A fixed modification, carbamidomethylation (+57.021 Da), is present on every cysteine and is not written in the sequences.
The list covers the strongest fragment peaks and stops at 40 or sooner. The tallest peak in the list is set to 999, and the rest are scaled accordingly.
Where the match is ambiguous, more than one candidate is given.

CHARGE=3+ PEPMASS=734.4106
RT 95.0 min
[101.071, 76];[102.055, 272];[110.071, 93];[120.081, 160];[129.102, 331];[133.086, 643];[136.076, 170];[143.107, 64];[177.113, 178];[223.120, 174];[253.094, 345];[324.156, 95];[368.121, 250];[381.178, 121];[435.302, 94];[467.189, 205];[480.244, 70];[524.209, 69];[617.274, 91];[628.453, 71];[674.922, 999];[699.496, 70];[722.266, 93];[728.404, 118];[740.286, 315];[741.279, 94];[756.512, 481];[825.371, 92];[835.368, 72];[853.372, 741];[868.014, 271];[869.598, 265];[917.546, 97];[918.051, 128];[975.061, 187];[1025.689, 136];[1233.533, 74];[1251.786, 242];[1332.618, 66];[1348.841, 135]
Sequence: DHDVGSELPPEGVLGALLRVK, 90%
Mods: none; Elemental formula: C97H161N27O31; Theoretical neutral mass: 2200.1852 Da; Error: +11.3 ppm; Share of listed intensity explained: 79%; Cleavages seen: 13 of 20; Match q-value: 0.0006; Species: Homo sapiens; Residues the ladder does not order: D1-H2, S6-E7, P10-E11, L17-K21
Annotated peaks: 628.453 is y5 | 699.496 is y6 | 756.512 is y7 | 869.598 is y8 | 435.302 is y8^2 | 1025.689 is y10 | 1251.786 is y12 | 1348.841 is y13 | 674.922 is y13^2 | 868.014 is y17^2 | 917.546 is y18^2 | 975.061 is y19^2 | 253.094 is b2 | 368.121 is b3 | 467.189 is b4 | 524.209 is b5 | 740.286 is b7 | 853.372 is b8 | 1233.533 is b12 | 617.274 is b12^2 | 1332.618 is b13 | 129.102 is y1-H2O | 835.368 is b8-H2O | 728.404 is precursor-H2O^3 | 324.156 is int. PPE | 381.178 is int. PPEG | 480.244 is int. PPEGV | 102.055 is imm E | 110.071 is imm H | 918.051 is y18^2+i

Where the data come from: Sampled organism(s): Homo sapiens. The workflow contained no protease digestion step. Run on Orbitrap Exploris 480.